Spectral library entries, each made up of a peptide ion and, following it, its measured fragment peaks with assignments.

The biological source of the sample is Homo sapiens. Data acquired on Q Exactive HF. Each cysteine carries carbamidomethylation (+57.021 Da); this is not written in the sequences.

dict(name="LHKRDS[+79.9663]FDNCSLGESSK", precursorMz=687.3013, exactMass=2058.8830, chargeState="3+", peaks={
    110.0715: (480, "immonium H"),
    112.0509: 214,
    125.4443: 102,
    129.1024: (999, "y1-H2O"),
    130.0861: (257, "y1-NH3"),
    147.1126: (359, "y1"),
    166.0608: 395,
    175.1187: 151,
    178.1334: 151,
    216.1340: (114, "y2-H2O"),
    223.1556: (357, "a2"),
    234.1228: 326,
    234.1443: (304, "y2"),
    251.1499: (675, "b2"),
    283.5442: 106,
    321.1763: (485, "y3"),
    359.0266: 159,
    491.2479: (181, "b8-H3PO4 2+"),
    507.2408: (441, "y5"),
    568.8195: 192,
    585.5223: 128,
    589.3300: 961,
    608.7773: 110,
    611.2723: 280,
    616.9465: 119,
    620.3231: (241, "y6"),
    629.8085: 138,
    638.3187: 496,
    643.2986: 165,
    648.6394: 151,
    649.9394: 124,
    654.6413: (372, "p-H3PO4 3+"),
    707.3582: (505, "y7"),
    728.8438: 130,
    731.3433: 153,
    821.3792: (195, "b14-H3PO4 2+"),
    847.3811: 135,
    847.8777: 278,
    856.3895: (525, "y15-H3PO4 2+"),
    867.3855: (210, "y8"),
    981.4253: (221, "y9"),
    999.4974: 152
})
Probability correct: 0.99